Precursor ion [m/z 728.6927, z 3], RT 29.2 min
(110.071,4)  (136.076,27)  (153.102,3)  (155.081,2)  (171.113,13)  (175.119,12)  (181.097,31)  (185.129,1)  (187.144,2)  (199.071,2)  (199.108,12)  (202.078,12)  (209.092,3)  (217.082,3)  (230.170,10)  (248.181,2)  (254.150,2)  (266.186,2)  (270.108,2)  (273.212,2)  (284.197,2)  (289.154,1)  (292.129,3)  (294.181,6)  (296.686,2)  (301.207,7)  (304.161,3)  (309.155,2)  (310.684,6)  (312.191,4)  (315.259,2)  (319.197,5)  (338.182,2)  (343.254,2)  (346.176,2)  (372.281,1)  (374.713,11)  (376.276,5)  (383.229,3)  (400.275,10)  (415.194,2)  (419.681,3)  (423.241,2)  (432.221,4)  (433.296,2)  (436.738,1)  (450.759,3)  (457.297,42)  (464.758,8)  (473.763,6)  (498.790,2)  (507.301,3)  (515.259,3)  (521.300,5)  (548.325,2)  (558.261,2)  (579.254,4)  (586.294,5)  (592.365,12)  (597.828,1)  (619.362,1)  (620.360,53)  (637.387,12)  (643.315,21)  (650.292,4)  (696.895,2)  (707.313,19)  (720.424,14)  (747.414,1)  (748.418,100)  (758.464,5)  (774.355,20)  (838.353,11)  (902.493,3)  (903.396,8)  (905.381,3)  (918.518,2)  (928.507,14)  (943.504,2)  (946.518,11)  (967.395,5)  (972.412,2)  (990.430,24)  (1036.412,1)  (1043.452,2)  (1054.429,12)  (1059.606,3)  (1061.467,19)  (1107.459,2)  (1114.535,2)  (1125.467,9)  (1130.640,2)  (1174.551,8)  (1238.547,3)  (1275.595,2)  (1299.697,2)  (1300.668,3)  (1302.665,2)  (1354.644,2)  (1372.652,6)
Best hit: (tmt)-AVGYQPTLASEMGAM(ox)QER [near certain]
Theoretical neutral mass: 2183.0554 Da | Precursor mass error: +0.4 ppm | Share of listed intensity explained: 79% | Cleavages seen: 16 of 17 | Observed mass: 2183.056 Da | Cleavage: one end was not made by the enzyme | Residues the ladder does not order: P6-T7
Labelled peaks: 136.076 -> immonium Y, 171.113 -> internal PT-28, 175.119 -> y(1), 181.097 -> internal PT-18, 185.129 -> internal LA, 199.071 -> internal SE-18, 199.108 -> internal PT, 217.082 -> internal SE, 230.170 -> whole tag, 273.212 -> a(1), 292.129 -> internal YQ, 294.181 -> internal PTL-18, 301.207 -> b(1), 304.161 -> y(2), 312.191 -> internal PTL, 372.281 -> a(2), 383.229 -> internal PTLA, 400.275 -> b(2), 415.194 -> y(3)-17, 419.681 -> y(7)(2+), 432.221 -> y(3), 457.297 -> b(3), 515.259 -> y(4)-64, 579.254 -> y(4), 586.294 -> y(5)-64, 592.365 -> a(4), 620.360 -> b(4), 643.315 -> y(6)-64, 650.292 -> y(5), 707.313 -> y(6), 720.424 -> a(5), 748.418 -> b(5), 774.355 -> y(7)-64, 838.353 -> y(7), 903.396 -> y(8)-64, 918.518 -> a(7), 928.507 -> b(7)-18, 946.518 -> b(7), 967.395 -> y(8), 990.430 -> y(9)-64, 1036.412 -> y(9)-18, 1054.429 -> y(9), 1059.606 -> b(8), 1061.467 -> y(10)-64, 1107.459 -> y(10)-18, 1125.467 -> y(10), 1130.640 -> b(9), 1174.551 -> y(11)-64, 1238.547 -> y(11), 1275.595 -> y(12)-64, 1372.652 -> y(13)-64

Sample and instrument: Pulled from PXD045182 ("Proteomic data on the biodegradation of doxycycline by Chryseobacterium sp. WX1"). Sample origin: Chryseobacterium sp. P567. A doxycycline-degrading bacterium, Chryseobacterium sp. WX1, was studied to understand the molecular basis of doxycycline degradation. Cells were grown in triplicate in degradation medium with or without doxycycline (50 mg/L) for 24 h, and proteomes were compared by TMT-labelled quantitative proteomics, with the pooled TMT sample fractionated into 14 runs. Conditions of this sample: strain: WX1; material: cells; time: 24 h; medium: doxycycline degradation medium. Proteolysis was carried out with trypsin. Instrument: Orbitrap Exploris 480 (fragmentation by HCD).